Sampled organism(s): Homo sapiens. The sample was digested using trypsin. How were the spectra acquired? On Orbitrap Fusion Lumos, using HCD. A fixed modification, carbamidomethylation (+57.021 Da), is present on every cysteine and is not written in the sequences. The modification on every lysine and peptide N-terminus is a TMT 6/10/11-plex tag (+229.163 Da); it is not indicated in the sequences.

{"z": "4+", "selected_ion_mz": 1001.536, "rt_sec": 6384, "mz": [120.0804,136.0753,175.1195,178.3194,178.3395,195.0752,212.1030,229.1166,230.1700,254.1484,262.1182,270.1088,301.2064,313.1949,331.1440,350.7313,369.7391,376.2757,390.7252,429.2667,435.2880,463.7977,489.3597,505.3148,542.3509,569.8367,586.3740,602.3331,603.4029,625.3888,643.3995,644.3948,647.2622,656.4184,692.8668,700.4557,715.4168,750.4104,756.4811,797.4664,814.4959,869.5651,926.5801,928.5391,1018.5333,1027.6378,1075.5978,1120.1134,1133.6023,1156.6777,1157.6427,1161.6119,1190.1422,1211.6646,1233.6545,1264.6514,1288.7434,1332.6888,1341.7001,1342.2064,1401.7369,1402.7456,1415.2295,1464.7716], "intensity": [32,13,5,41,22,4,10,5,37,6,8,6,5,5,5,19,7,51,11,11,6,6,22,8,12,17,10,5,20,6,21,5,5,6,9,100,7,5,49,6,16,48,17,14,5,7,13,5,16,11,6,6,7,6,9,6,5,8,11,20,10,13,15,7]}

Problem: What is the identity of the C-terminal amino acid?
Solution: K, that is, lysine.

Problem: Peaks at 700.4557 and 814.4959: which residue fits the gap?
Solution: Observed difference: 114.0402. Matching residue: asparagine (N). Residue mass: 114.0429.

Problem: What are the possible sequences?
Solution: AQLTLLGTEMDYVEDKLSSEFVFNNPNIK
Certainty: 99%

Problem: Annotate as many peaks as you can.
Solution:
| m/z | ion |
|---|---|
| 120.0804 | Imm-F |
| 136.0753 | Imm-Y |
| 212.1030 | internal NP |
| 229.1166 | internal VE |
| 230.1700 | intact tag |
| 262.1182 | internal FN |
| 301.2064 | b1 |
| 350.7313 | y4(2+) |
| 376.2757 | y1 |
| 429.2667 | b2 |
| 489.3597 | y2 |
| 542.3509 | b3 |
| 586.3740 | y3-NH3 |
| 602.3331 | internal EDK |
| 603.4029 | y3 |
| 625.3888 | b4-H2O |
| 643.3995 | b4 |
| 700.4557 | y4 |
| 715.4168 | internal EDKL |
| 756.4811 | b5 |
| 797.4664 | y5-NH3 |
| 814.4959 | y5 |
| 869.5651 | b6 |
| 926.5801 | b7 |
| 928.5391 | y6 |
| 1027.6378 | b8 |
| 1075.5978 | y7 |
| 1133.6023 | b16(2+) |
| 1156.6777 | b9 |
| 1157.6427 | y8-NH3 |
| 1161.6119 | y16-NH3(2+) |
| 1190.1422 | b17(2+) |
| 1233.6545 | b18(2+) |
| 1332.6888 | b20-H2O(2+) |
| 1341.7001 | b20(2+) |
| 1342.2064 | b20(2+) 13C |
| 1402.7456 | b11 |
| 1415.2295 | b21(2+) |
| 1464.7716 | b22(2+) |

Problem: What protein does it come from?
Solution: Iron-sulfur cluster assembly 1 homolog, mitochondrial (ISCA1, Q9BUE6), residues 90 to 118.

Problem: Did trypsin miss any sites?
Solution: 1 (after K16).

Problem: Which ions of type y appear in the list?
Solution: y1, y2, y3, y4, y5, y6 and y7.

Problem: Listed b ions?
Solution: b1, b2, b3, b4, b5, b6, b7, b8, b9, b11, b16, b17, b18, b20, b21 and b22.